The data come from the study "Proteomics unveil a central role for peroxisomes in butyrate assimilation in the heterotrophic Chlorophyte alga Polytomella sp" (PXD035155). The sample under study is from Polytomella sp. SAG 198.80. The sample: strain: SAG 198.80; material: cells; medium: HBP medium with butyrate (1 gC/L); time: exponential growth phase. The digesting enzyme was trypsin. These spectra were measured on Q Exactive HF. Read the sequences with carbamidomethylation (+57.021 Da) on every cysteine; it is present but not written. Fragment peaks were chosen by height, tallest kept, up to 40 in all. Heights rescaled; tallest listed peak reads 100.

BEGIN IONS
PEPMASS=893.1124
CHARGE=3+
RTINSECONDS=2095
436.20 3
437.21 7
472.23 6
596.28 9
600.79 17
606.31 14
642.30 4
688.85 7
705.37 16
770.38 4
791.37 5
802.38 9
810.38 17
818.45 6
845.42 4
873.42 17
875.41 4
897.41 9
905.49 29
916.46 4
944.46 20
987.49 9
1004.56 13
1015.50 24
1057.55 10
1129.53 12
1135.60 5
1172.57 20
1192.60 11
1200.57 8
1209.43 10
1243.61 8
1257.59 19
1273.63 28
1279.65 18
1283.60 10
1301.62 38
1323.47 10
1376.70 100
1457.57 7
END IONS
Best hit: IRGESMQAAANATPSGMVSIVGLDSSK (high, 99%)
Chemical formula: C110H189N33O40S2 | Theoretical neutral mass: 2676.3211 Da | Precursor mass error: -2.1 ppm | Matched intensity: 80% | Protein match: Malonyl-CoA:ACP transacylase (MAT) domain-containing protein (PPAR00522_LOCUS7849, A0A6U0V705) | Position in protein: 165-191 | Residues whose order the peaks leave open: I1-Q7, S15-G16, G22-L23, D24-K27
Labelled peaks:
ion	m/z
y_4+	436.20
b_8++	437.21
b_12++	600.79
y_6+	606.31
b_13-H2O++	642.30
y_14++	688.85
y_7+	705.37
b_7+	802.38
y_8+	818.45
a_8+	845.42
b_8+	873.42
y_9+	905.49
a_9+	916.46
b_9+	944.46
a_10+	987.49
y_10+	1004.56
b_10+	1015.50
b_11+	1129.53
y_11+	1135.60
a_12+	1172.57
b_12+	1200.57
b_26-NH3++	1257.59
y_26-H2O++	1273.63
y_13+	1279.65
b_13-H2O+	1283.60
b_13+	1301.62
y_14+	1376.70